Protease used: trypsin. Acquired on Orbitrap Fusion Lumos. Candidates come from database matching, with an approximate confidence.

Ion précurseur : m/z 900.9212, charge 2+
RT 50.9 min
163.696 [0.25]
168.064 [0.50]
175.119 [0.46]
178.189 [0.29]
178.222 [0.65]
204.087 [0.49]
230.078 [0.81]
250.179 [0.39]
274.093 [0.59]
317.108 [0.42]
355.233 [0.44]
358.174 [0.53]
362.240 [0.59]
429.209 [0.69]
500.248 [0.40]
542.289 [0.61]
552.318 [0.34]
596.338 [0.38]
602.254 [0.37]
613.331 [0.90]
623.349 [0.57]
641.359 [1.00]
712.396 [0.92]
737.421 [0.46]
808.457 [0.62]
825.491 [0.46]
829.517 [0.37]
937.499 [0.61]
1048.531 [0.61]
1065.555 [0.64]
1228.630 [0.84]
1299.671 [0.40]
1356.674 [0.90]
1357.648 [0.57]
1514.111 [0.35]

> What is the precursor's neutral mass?
The calculation (m/z − 1.00728) × 2 returns 1799.828 Da.

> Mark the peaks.
ion	m/z
y12	1356.674
y10	1228.630
b2	230.078
y9	1065.555
y7	808.457
y9-NH3	1048.531
y8	937.499
y3	362.240
y6	737.421
b3	317.108
y11	1299.671

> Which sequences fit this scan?
DNSQGAYQEAFDISKK
Match confidence: 99%

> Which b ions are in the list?
b2 and b3.

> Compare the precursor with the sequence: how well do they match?
The m/z should be 900.9236 in theory, so the error is -2.6 ppm.